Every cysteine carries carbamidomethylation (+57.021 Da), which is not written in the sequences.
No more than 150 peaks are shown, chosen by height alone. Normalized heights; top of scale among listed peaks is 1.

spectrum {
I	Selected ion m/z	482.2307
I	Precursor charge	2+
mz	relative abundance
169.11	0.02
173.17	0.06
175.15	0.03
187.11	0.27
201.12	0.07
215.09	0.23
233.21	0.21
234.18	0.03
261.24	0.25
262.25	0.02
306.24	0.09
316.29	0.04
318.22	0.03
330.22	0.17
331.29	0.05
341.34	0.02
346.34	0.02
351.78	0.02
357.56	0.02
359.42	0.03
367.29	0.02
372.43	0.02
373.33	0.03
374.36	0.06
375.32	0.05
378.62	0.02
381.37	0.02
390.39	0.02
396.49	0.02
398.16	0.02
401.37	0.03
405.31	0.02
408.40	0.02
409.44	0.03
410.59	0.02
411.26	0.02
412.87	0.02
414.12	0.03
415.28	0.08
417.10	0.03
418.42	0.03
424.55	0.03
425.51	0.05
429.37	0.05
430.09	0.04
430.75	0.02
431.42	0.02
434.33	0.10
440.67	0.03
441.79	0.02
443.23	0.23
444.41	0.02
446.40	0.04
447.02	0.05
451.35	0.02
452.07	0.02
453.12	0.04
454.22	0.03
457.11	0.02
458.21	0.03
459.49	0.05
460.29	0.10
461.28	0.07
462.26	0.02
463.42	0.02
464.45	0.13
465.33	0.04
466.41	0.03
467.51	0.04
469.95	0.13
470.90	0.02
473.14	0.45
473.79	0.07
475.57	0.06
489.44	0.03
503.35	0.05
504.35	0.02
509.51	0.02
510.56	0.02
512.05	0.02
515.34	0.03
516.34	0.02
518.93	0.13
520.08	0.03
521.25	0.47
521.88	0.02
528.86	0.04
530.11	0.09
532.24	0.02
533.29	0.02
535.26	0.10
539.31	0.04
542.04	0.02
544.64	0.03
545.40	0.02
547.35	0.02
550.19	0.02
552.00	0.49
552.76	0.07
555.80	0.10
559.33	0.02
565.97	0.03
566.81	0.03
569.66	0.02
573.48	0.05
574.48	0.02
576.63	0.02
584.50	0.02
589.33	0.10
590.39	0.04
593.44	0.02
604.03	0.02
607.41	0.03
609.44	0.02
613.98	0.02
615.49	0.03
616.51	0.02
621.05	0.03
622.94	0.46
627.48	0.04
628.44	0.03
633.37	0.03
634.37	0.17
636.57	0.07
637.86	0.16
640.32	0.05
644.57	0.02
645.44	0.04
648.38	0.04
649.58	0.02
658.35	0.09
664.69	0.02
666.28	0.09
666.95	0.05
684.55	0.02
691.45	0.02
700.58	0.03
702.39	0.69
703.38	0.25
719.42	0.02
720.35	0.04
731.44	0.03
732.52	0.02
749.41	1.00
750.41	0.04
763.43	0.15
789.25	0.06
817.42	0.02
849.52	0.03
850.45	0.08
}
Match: DVDLSQMR [confident, 99%]
Formula: C38H66N12O15S; Precursor error: -2.4 ppm; Backbone bonds with an ion: 6 of 7; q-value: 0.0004; Measured neutral mass: 962.447 Da; Order not fixed by the main ion series: D1-V2
Explained peaks: 749.41 -> y6; 521.25 -> y4; 473.14 -> parent-H2O++; 187.11 -> a2; 261.24 -> y4++; 443.23 -> b4; 215.09 -> b2; 634.37 -> y5; 330.22 -> b3; 434.33 -> y3; 306.24 -> y2; 658.35 -> b6; 415.28 -> a4; 640.32 -> b6-H2O; 750.41 -> y6 13C; 175.15 -> y1; 444.41 -> b4 13C

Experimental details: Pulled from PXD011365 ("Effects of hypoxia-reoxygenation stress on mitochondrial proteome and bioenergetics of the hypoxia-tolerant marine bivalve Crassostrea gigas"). Derived from Magallana gigas. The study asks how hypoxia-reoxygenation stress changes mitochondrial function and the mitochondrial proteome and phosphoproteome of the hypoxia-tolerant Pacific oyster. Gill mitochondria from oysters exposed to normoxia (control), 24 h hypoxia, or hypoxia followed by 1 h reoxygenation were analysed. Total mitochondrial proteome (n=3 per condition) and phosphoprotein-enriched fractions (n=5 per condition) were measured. Sample details: material: gill mitochondria; extract: phosphoprotein-enriched mitochondrial proteins. Proteolysis: trypsin. Expect fragment mass errors of up to 0.5 m/z.